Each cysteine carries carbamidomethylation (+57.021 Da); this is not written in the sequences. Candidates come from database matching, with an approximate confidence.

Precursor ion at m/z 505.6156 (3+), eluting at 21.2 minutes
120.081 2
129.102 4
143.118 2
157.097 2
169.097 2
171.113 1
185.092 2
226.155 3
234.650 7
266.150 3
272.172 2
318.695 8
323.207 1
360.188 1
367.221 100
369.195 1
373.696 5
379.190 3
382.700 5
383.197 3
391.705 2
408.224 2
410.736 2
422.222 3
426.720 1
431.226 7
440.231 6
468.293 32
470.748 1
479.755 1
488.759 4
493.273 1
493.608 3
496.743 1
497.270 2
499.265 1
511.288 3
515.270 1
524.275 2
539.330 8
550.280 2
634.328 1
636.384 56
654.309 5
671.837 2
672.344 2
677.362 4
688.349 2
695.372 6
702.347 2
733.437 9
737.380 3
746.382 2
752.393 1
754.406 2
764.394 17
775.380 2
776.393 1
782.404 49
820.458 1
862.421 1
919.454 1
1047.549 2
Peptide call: KPPTSPSSPPAPVPR 0.99
Modified residues: none; Molecular formula: C68H111N19O20; Calculated mass: 1513.8253 Da; Explained intensity: 84%; Bond coverage: 9 of 14; Measured neutral mass: 1513.825 Da
Fragment matches: 272.172 -> y2 | 468.293 -> y4 | 234.650 -> y4^2 | 539.330 -> y5 | 636.384 -> y6 | 318.695 -> y6^2 | 733.437 -> y7 | 367.221 -> y7^2 | 410.736 -> y8^2 | 226.155 -> b2 | 323.207 -> b3 | 511.288 -> b5 | 695.372 -> b7 | 782.404 -> b8 | 391.705 -> b8^2 | 440.231 -> b9^2 | 488.759 -> b10^2 | 1047.549 -> b11 | 524.275 -> b11^2 | 493.273 -> b5-H2O | 677.362 -> b7-H2O | 764.394 -> b8-H2O | 382.700 -> b8-H2O^2 | 431.226 -> b9-H2O^2 | 479.755 -> b10-H2O^2 | 515.270 -> b11-H2O^2 | 754.406 -> a8 | 157.097 -> int SP-CO | 169.097 -> int PA | 185.092 -> int SP | 266.150 -> int PPA

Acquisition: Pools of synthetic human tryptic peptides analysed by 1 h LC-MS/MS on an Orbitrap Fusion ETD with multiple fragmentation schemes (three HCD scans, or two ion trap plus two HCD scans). Sample details: run type: standard. Fragmentation was done with HCD. Sample: chemically synthesised peptides.